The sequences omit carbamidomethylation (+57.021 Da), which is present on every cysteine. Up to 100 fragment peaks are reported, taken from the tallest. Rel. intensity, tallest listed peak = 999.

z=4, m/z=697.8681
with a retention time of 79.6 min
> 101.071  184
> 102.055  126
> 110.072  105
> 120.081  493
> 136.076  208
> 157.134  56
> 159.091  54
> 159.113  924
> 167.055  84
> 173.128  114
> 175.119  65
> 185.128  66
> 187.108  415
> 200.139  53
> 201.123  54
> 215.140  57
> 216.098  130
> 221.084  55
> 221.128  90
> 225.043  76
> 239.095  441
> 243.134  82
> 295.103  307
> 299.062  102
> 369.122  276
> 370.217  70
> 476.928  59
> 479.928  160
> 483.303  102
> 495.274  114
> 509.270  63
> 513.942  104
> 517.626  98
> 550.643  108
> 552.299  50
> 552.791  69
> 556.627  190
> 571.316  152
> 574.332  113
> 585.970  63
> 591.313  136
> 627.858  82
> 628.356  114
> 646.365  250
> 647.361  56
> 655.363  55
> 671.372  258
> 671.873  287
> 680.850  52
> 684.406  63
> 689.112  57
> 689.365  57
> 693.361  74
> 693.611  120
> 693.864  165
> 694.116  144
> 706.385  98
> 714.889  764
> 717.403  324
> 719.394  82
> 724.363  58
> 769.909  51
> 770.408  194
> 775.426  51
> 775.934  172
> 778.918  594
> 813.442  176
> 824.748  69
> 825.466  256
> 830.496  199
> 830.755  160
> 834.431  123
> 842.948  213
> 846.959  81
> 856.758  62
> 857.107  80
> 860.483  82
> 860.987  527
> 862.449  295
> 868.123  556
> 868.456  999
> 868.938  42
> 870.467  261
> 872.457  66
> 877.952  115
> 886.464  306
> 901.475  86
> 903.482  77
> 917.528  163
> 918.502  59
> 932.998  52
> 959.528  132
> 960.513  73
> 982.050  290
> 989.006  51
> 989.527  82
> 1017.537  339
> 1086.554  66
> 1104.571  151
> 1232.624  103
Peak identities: y1+ (175.119); y10++ (627.858); y11++ (671.372); y12++ (714.889); y12+++ (476.928); y13++ (778.918); y14++ (842.948); y15++ (886.464); y15+++ (591.313); y22+++ (868.123); b2+ (187.108); b5+ (571.316); b6+ (684.406); b7+ (813.442); b8+ (870.467); b9+ (1017.537); b9++ (509.270); b10+ (1104.571); b10++ (552.791); b11+ (1232.624); b12++ (680.850); b13++ (724.363); y12-NH3++ (706.385); y13-H2O++ (769.909); y13-NH3++ (770.408); y14-NH3++ (834.431); y15-NH3++ (877.952); b10-H2O+ (1086.554); a2+ (159.113); precursor-H2O++++ (693.361); precursor-NH3++++ (693.611); int SI-CO (173.128); int SI (201.123); int LE-CO (215.140); int SQ (216.098); int LE (243.134); Imm-Q (101.071); Imm-E (102.055); Imm-H (110.072); Imm-F (120.081); y10++ iso1 (628.356); y11++ iso1 (671.873); precursor-NH3++++ iso1 (693.864); precursor-NH3++++ iso2 (694.116); y22+++ iso1 (868.456)
Peptide call: SVLDRLEGFSQQSSIHNVLEAFRR [99%]
Modifications: none
Monoisotopic mass: 2787.4416 Da
Error: +0.6 ppm
Bonds covered: 12 of 23
Protein's organism: Homo sapiens
Precursor neutral mass: 2787.443 Da
Order taken from the database: S1-V2, L3-R5, I15-R23

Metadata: The sample comes from Homo sapiens. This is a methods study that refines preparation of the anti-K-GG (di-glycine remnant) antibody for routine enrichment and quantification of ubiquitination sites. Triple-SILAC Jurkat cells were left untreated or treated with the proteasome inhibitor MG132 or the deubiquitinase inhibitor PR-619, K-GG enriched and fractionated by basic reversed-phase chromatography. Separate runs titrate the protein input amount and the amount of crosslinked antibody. Conditions of this sample: strain: Jurkat; extract: K-GG peptide immunoprecipitation; method: SILAC triple labelling (light/medium/heavy), basic reversed-phase fractionation; fraction: basic reversed-phase fraction 1. Cleaved with trypsin. Frag. method: HCD.